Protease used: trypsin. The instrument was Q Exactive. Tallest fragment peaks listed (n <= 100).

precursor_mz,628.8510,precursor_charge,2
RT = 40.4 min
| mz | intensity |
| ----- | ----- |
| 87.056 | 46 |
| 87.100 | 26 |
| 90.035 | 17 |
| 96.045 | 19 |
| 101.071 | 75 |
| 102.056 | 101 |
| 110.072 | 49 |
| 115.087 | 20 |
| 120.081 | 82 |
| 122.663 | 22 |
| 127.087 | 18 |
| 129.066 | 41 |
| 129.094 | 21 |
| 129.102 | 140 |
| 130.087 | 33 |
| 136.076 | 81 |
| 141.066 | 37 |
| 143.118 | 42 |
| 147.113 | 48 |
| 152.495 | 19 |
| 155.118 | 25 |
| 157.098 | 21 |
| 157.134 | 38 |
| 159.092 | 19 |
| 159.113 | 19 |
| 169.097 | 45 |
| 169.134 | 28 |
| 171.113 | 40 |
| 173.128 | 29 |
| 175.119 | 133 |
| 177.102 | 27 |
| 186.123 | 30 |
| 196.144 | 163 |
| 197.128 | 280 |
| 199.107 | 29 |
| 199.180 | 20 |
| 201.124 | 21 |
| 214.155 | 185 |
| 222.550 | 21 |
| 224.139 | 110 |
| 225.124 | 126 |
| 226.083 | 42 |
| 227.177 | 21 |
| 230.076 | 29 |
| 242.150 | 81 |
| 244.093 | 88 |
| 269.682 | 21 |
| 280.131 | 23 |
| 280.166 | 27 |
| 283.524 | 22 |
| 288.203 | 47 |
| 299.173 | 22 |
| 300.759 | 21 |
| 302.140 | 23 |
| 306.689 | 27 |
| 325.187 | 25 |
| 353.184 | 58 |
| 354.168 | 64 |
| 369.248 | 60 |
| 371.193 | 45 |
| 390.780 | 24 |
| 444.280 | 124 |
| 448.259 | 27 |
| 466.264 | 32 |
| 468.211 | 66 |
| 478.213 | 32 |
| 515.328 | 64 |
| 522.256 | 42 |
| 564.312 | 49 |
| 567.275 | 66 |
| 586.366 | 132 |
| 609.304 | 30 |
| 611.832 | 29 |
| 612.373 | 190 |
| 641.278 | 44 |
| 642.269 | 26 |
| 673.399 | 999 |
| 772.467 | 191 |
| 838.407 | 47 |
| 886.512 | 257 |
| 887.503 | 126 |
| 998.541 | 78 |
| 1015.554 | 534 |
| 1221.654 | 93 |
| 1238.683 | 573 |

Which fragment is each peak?
y1 +R 175.119
y2 +I 288.203
y4 +NI 515.328
y5 +A 586.366
y6 +S 673.399
y7 +V 772.467
y8 +N 886.512
y9 +E 1015.554
b2 +QL 242.150
b3 +E 371.193
b2-H2O 224.139
b2-NH3 225.124
b3-H2O 353.184
b3-NH3 354.168
b4-NH3 468.211
b5-NH3 567.275
b8-H2O 838.407
a1 101.071
a2 214.155
internal-II-CO 199.180
internal-EN-H2O 226.083
internal-II 227.177
internal-EN 244.093
internal-ANI 299.173
Imm-N 87.056
Imm-E 102.056

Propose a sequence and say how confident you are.
QLENVSANIIR (0.99)

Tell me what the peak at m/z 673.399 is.
It is y6 at m/z 673.399: the last 6 residues (SANIIR), charge 1+.

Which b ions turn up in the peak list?
b2 and b3.